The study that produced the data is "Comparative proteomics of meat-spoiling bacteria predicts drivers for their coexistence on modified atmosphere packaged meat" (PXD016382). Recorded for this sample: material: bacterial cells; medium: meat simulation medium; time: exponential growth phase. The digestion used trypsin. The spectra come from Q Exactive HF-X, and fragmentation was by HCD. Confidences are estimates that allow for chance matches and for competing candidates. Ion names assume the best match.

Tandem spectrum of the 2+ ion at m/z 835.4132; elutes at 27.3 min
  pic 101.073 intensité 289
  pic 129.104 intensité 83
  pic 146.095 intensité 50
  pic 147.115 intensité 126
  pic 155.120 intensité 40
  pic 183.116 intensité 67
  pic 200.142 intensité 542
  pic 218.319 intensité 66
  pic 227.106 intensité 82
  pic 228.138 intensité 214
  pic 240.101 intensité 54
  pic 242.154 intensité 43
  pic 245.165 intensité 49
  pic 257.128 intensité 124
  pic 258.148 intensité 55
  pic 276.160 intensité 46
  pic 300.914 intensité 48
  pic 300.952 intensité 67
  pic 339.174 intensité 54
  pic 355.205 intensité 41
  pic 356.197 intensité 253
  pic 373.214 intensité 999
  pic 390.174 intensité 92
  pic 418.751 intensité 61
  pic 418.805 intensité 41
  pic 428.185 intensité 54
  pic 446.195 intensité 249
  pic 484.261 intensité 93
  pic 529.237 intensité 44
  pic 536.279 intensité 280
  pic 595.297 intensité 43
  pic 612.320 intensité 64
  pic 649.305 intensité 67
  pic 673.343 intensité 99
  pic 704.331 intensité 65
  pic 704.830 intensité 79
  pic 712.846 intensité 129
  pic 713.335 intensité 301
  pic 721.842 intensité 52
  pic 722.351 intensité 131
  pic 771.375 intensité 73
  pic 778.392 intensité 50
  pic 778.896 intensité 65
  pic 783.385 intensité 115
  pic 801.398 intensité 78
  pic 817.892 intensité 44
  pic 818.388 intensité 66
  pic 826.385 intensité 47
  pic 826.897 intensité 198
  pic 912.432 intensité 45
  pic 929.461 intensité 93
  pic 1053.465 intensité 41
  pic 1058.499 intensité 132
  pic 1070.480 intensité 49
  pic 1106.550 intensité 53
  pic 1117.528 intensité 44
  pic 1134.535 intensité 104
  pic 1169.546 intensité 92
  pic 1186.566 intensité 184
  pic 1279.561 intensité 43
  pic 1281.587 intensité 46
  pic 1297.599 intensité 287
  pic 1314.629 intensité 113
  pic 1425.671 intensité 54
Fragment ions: y1 (147.115); y2 (276.160); y3 (373.214); y4 (536.279); y5 (673.343); y6 (801.398); y7 (929.461); y8 (1058.499); y9 (1186.566); y10 (1314.629); y11(2+) (721.842); y12(2+) (778.392); b2 (228.138); b3 (356.197); b4 (484.261); b5 (612.320); b9 (1134.535); b10 (1297.599); b10(2+) (649.305); y1-18 (129.104); y2-18 (258.148); y3-18 (355.205); y6-18 (783.385); y7-17 (912.432); y9-17 (1169.546); y11-17 (1425.671); y11-18(2+) (712.846); y11-17(2+) (713.335); b3-17 (339.174); b5-17 (595.297); b9-17 (1117.528); a2 (200.142); a9 (1106.550); p-17(2+) (826.897); int PE (227.106); int LQ (242.154); int QQ (257.128); int YPE (390.174); imm Q (101.073); y12(2+) iso1 (778.896)
Match: NLQQQEQQHYPEK, probability 99%
Modifications: none
Calculated monoisotopic mass: 1668.7856 Da
Explained intensity: 79%
Bond coverage: 12 of 12
Precursor neutral mass: 1668.812 Da